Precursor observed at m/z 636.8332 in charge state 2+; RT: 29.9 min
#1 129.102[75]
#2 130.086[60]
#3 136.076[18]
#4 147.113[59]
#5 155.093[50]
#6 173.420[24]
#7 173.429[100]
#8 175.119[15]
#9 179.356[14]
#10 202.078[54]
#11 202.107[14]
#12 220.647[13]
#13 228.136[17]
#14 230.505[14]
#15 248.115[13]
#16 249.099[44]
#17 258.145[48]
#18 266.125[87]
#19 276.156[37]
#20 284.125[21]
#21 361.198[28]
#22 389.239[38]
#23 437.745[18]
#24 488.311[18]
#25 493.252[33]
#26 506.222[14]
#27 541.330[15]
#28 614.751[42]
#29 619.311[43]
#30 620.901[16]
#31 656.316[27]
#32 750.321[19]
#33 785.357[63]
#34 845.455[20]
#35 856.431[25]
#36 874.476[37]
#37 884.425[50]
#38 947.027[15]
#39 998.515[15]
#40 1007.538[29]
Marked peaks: [(147.11, "y1 +K"), (276.16, "y2 +E"), (389.24, "y3 +L"), (488.31, "y4 +V"), (1007.54, "y8"), (266.13, "b2 +HQ"), (493.25, "b4 +LN"), (656.32, "b5 +Y"), (785.36, "b6 +E"), (884.43, "b7 +V"), (129.10, "y1-H2O"), (130.09, "y1-NH3"), (258.15, "y2-H2O"), (248.12, "b2-H2O"), (249.10, "b2-NH3"), (361.20, "b3-H2O"), (856.43, "a7"), (228.14, "int(LN)"), (506.22, "int(NYEV)"), (136.08, "imm Y")]
First choice: HQLNYEVLEK, 0.99
Mods: none | Calculated monoisotopic mass: 1271.6510 Da | Precursor error: +0.7 ppm | Matched intensity: 58% | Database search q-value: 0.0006 | Measured neutral mass: 1271.652 Da | Residues the ladder does not order: H1-Q2, L3-N4

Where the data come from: The protease used was trypsin. The mass spectrometer used was Orbitrap Fusion, with HCD as the fragmentation method.